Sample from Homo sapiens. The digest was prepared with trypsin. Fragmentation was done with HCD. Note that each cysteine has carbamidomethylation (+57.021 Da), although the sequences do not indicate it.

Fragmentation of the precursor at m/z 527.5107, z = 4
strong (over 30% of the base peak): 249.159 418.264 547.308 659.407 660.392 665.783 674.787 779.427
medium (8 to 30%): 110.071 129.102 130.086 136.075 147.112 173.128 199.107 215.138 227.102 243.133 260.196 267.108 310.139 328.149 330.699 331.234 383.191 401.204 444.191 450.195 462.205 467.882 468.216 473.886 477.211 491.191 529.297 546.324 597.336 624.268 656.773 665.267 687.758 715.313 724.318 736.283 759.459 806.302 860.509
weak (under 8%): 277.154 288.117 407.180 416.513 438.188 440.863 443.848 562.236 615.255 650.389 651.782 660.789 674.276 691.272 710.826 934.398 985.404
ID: ASHEHEDKSPETVLQ(deam)SAIK
Reliability: confident
Modifications: deamidation on Q15 | Monoisotopic mass: 2106.0229 Da | Precursor error: -4.4 ppm | Matched intensity: 60% | Bonds covered: 12 of 18 | Organism: Homo sapiens | Observed mass: 2106.014 Da | Residues the ladder does not order: A1-H5, S9-E11
What each peak is:
110.071  H immonium
129.102  y1-H2O
130.086  y1-NH3
147.112  y1
199.107  int. PE-CO
215.138  int. LQ(deam)-CO
227.102  int. PE
243.133  int. LQ(deam)
260.196  y2
267.108  int. HE
288.117  int. Q(deam)SA
310.139  int. PET-H2O
328.149  int. PET
330.699  y6 2+
331.234  y3
401.204  int. LQ(deam)SA
416.513  b11 3+
418.264  y4
450.195  b12 3+
529.297  y5-H2O
547.308  y5
562.236  b5
615.255  b11-H2O 2+
624.268  b11 2+
660.392  y6
665.783  b12-H2O 2+
674.787  b12 2+
691.272  b6
715.313  b13-H2O 2+
724.318  b13 2+
759.459  y7
806.302  b7
860.509  y8
934.398  b8